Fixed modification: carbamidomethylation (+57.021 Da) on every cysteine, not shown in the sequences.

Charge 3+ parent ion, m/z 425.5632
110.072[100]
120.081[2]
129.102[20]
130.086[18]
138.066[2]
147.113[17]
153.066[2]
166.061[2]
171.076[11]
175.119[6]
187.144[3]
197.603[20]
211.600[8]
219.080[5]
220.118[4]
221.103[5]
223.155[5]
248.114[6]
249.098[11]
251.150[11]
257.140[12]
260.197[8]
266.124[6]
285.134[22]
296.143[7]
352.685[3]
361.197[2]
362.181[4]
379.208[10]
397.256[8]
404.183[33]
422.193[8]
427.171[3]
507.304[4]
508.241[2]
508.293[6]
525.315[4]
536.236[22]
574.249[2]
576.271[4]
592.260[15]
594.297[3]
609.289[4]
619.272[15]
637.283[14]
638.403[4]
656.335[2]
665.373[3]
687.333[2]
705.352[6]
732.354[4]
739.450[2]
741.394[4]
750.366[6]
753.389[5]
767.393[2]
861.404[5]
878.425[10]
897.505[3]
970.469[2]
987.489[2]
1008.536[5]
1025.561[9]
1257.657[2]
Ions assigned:
- 147.113: y1 +K
- 260.197: y2 +L
- 397.256: y3 +H
- 525.315: y4 +Q
- 638.403: y5 +L
- 739.450: y6 +T
- 285.134: b2 +HF
- 422.193: b3 +H
- 211.600: b3^2+
- 536.236: b4 +N
- 637.283: b5 +T
- 750.366: b6 +L
- 878.425: b7 +Q
- 129.102: y1-H2O
- 130.086: y1-NH3
- 507.304: y4-H2O
- 508.293: y4-NH3
- 404.183: b3-H2O
- 619.272: b5-H2O
- 732.354: b6-H2O
- 861.404: b7-NH3
- 257.140: a2
- 508.241: a4
- 609.289: a5
- 223.155: internal HL-CO
- 251.150: internal HL
- 266.124: internal QH
- 379.208: internal LQH
- 110.072: imm H
- 120.081: imm F
Leading candidate: HFHNTLQHLK [firm]
Mods: none
Elemental formula: C58H87N19O14
Mass error: -0.2 ppm
Intensity explained: 70%
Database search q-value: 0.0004
Observed mass: 1273.668 Da
Residues whose order the peaks leave open: H1-F2

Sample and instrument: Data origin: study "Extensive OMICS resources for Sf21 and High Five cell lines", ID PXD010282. Species in the dataset: Spodoptera frugiperda and Trichoplusia ni. Conditions of this sample: strain: Sf21; material: cells; extract: tryptic peptides, high pH reversed-phase prefractionated; method: MaxQuant Andromeda peak list, HCD FTMS. The enzyme used for digestion was trypsin. Multiply charged fragments may be listed at their singly charged m/z, since the data were charge-deconvoluted.